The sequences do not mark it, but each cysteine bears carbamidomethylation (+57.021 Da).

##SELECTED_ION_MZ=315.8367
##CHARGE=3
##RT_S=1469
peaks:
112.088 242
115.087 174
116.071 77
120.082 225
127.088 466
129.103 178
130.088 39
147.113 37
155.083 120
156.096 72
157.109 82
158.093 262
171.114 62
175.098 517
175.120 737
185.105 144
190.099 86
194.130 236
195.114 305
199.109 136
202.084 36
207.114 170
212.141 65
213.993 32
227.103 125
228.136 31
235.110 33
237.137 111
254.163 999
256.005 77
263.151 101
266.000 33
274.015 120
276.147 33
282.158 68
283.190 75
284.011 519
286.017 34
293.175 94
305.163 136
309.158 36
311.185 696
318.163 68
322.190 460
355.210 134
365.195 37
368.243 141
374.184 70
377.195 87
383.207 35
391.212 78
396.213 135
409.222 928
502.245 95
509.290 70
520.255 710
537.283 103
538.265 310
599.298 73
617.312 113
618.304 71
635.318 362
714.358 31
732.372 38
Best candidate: GPRPESFR (confidence 99%)
Formula: C41H64N14O12
Calculated monoisotopic mass: 944.4828 Da
Error: +5.8 ppm
Explained intensity: 69%
Backbone bonds with an ion: 6 of 7
Protein match: Protocadherin-20 (PCDH20, Q8N6Y1)
Residues: 789-796
Organism: Homo sapiens
Observed mass: 944.488 Da
Explained peaks:
y1	175.120
y2	322.190
y3	409.222
y4	538.265
y5	635.318
y5++	318.163
y6++	396.213
b2	155.083
b3	311.185
b3++	156.096
b5	537.283
y1-H2O	157.109
y1-NH3	158.093
y2-NH3	305.163
y5-H2O	617.312
y5-H2O++	309.158
b3-H2O	293.175
b4-NH3	391.212
b5-NH3	520.255
b7-H2O++	377.195
a2	127.088
a3	283.190
a5	509.290
PE-CO internal	199.109
SF-CO internal	207.114
PE internal	227.103
SF internal	235.110
PR internal	254.163
RPE-H2O internal	365.195
RPE internal	383.207
PRPESF internal	714.358
imm(R-NH3)	112.088
imm(F)	120.082

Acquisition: Sample source (organism): Homo sapiens. Digestion enzyme: trypsin. Frag. method: HCD.